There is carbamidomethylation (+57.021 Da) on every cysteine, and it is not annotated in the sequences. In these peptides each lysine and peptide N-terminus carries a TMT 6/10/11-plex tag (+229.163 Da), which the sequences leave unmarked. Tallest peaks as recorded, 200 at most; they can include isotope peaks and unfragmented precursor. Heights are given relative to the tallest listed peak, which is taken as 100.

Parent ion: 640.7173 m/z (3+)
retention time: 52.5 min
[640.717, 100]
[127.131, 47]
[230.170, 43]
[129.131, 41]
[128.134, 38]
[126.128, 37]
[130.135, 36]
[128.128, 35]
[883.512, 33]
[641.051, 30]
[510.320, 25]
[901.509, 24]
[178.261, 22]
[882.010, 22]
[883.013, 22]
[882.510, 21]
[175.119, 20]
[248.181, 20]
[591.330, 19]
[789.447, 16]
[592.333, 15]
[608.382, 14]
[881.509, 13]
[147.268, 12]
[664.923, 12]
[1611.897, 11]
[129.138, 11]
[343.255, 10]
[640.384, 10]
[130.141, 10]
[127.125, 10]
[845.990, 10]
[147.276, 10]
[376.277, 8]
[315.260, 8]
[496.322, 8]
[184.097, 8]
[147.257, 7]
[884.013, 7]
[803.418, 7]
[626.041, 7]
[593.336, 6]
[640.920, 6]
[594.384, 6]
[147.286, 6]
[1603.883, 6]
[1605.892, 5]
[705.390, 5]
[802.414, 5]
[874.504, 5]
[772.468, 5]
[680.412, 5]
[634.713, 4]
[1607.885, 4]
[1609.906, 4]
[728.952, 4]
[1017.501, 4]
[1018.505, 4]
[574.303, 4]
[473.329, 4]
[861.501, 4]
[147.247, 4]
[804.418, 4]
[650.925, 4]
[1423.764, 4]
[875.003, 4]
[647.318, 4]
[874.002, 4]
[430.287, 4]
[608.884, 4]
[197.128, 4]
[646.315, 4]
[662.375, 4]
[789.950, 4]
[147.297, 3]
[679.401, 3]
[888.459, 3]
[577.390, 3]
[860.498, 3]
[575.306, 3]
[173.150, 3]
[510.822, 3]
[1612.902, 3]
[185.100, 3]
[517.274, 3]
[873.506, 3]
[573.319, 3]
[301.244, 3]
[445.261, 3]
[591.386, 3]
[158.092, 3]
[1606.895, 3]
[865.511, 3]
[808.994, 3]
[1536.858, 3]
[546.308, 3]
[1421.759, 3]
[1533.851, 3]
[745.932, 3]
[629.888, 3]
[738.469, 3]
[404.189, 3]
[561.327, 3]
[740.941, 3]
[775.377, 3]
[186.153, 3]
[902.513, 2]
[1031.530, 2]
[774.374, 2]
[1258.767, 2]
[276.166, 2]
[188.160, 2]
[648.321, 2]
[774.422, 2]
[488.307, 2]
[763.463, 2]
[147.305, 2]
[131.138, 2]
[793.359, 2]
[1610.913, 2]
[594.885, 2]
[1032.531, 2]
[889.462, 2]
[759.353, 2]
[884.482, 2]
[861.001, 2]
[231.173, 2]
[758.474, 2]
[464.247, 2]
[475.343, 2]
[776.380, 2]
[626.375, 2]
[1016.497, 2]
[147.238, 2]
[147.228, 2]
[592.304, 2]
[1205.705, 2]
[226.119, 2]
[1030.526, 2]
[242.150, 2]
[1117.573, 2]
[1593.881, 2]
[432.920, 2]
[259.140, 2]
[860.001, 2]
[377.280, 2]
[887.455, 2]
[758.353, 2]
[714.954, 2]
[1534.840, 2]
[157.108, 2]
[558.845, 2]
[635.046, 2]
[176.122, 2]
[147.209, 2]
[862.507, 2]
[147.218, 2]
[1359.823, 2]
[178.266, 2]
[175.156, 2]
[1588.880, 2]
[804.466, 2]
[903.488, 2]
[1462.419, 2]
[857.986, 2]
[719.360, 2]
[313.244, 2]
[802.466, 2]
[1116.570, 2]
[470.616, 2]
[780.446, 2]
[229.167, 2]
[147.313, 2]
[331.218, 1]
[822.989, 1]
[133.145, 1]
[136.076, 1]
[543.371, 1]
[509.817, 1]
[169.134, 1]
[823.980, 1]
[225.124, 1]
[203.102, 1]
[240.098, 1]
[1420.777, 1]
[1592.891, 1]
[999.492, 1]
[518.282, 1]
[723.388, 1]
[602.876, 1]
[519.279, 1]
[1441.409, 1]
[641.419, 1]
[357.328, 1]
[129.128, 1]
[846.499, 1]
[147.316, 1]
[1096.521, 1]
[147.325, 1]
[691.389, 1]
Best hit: LSMTKPVLQSTTR
Certainty: 0.99
Chemical formula: C78[13C]8H152N20[15N]2O24S | Error: +1.1 ppm | Cleavages seen: 12 of 12 | Observed mass: 1919.130 Da | Order not shown by the fragments: none
Explained peaks:
mz,ion
126.13,tag reporter
127.13,tag reporter
127.13,tag reporter
128.13,tag reporter
128.13,tag reporter
129.13,tag reporter
129.13,tag reporter
129.14,tag reporter
130.14,tag reporter
130.14,tag reporter
131.14,tag reporter
157.11,y1-H2O
158.09,y1-NH3
175.12,y1
176.12,y1+i
230.17,intact tag
231.17,intact tag+i
259.14,y2-NH3
276.17,y2
315.26,a1
343.26,b1
430.29,b2
464.25,y4
510.32,b5²⁺
510.82,b5²⁺+i
558.85,b6²⁺
561.33,b3
592.30,y5
608.38,b7²⁺
608.88,b7²⁺+i
629.89,y9²⁺
634.71,precursor-H2O³⁺
635.05,precursor-H2O³⁺+i
640.72,precursor³⁺
641.05,precursor³⁺+i
662.38,b4
664.92,b8²⁺
680.41,y10²⁺
705.39,y6
728.95,b9²⁺
745.93,y11²⁺
763.46,b10-H2O²⁺
772.47,b10²⁺
780.45,y12-H2O²⁺
789.45,y12²⁺
789.95,y12²⁺+i
822.99,b11²⁺
884.48,y8-NH3
901.51,y8
902.51,y8+i
1258.77,y9
1359.82,y10

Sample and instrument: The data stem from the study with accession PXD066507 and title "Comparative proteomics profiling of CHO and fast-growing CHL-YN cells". This sample is of Cricetulus griseus origin. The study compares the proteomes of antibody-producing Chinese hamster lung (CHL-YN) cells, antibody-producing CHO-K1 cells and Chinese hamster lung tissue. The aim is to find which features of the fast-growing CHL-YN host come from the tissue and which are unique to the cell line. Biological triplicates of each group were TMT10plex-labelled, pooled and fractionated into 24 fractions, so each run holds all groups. The peptides come from proteins digested with trypsin. Tandem mass spectra were obtained on Orbitrap Fusion Lumos by means of HCD fragmentation.